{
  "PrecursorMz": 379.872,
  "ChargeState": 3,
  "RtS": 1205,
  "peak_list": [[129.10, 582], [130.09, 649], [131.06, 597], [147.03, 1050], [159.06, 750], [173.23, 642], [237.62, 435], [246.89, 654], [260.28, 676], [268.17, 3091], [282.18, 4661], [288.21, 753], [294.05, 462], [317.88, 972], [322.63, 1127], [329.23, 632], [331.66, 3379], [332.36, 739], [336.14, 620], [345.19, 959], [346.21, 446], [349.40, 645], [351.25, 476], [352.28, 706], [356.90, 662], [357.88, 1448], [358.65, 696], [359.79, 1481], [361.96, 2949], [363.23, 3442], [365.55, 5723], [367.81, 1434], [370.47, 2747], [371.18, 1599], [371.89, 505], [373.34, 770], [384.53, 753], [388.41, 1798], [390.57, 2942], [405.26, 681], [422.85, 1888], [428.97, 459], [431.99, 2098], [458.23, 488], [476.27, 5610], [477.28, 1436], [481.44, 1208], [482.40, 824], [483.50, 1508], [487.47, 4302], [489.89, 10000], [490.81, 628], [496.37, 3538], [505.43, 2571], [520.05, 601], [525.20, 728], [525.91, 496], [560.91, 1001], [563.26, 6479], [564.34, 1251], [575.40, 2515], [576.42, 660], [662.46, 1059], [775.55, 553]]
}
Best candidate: (carb)-ERPHVLSEK, 80%; or something else, 20%
Assignments: 129.10 is y1-H2O | 147.03 is y1 | 282.18 is b4^2 | 322.63 is y8^3 or b5-H2O^2 | 329.23 is b2 | 331.66 is b5^2 | 345.19 is y3-H2O | 356.90 is y6^2 | 363.23 is y3 | 388.41 is b6^2 | 405.26 is y7^2 | 422.85 is b7-H2O^2 | 431.99 is b7^2 | 476.27 is y4 | 477.28 is y4 M+1 | 483.50 is y8^2 | 487.47 is b8-H2O^2 | 496.37 is b8^2 | 563.26 is b4 | 564.34 is b4 M+1 | 575.40 is y5 | 576.42 is y5 M+1 | 662.46 is b5 | 775.55 is b6

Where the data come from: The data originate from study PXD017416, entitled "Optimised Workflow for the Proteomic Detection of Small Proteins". The biological source of the sample is Bacillus subtilis subsp. subtilis str. 168. Sample conditions: strain: 168 trp+; material: cells; extract: Lys-C digest; method: LTQ Orbitrap Elite, CID. Frag. method: CID. Fragment masses are of low resolution, good to about 0.5 m/z.